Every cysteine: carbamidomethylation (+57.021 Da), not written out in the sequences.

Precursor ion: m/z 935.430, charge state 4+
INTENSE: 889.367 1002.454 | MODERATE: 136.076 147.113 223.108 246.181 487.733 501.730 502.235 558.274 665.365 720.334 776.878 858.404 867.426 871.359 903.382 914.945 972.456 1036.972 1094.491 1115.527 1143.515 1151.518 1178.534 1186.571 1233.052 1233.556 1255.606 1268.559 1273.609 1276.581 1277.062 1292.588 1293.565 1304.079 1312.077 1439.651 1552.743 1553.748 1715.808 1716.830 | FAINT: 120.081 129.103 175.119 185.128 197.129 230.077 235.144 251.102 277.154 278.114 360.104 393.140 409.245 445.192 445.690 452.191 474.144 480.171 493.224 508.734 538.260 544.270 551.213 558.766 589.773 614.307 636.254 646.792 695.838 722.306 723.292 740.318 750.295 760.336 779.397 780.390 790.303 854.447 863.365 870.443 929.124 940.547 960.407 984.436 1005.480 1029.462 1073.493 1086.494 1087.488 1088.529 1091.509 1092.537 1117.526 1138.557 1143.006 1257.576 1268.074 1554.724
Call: VYSHDGTELLASYNDEDIYLFNSSHSDGAQYVK as its M+1 isotope
Probability correct: 90%
Next best: none in contention
Modified residues: none; Elemental formula: C165H237N41O59; Calculated monoisotopic mass: 3736.6805 Da; Protein: DDB1- and CUL4-associated factor 8 (DCAF8, Q5TAQ9); Position in protein: 394-426; Measured neutral mass: 3737.691 Da (M+1 peak)
Annotation:
imm. F: 120.081
y1-18: 129.103
imm. Y: 136.076
y1: 147.113
int LA: 185.128
int YS-28: 223.108
int ND: 230.077
a2: 235.144
y2: 246.181
int YS: 251.102
int IY: 277.154
int YN: 278.114
int DED: 360.104
int YND: 393.140
y3: 409.245
b8^2: 445.192
b8^2+i: 445.690
int NDED: 474.144
int SYND: 480.171
b9^2: 501.730
b9^2+i: 502.235
b10^2: 558.274
y11^2: 589.773
y12^2: 646.792
y6: 665.365
y13^2: 720.334
b7: 760.336
y14^2: 776.878
y7: 780.390
y15^2: 858.404
y8: 867.426
b8-18: 871.359
b8: 889.367
y16^2: 914.945
y17^2: 972.456
b9-18: 984.436
b9: 1002.454
y18^2: 1036.972
y10-18: 1073.493
y10: 1091.509
y19^2: 1094.491
b10: 1115.527
y20-17^2: 1143.006
y20-17^2+i: 1143.515
y20^2: 1151.518
y11: 1178.534
b11: 1186.571
y21^2: 1233.052
y21^2+i: 1233.556
b12-18: 1255.606
y22-17^2: 1268.074
b12: 1273.609
y22^2: 1276.581
y12: 1292.588
y23^2: 1312.077
y13: 1439.651
y14: 1552.743
y14+i: 1553.748
y15: 1715.808

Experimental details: Species sampled: Homo sapiens. The technique used to fragment the peptides was HCD.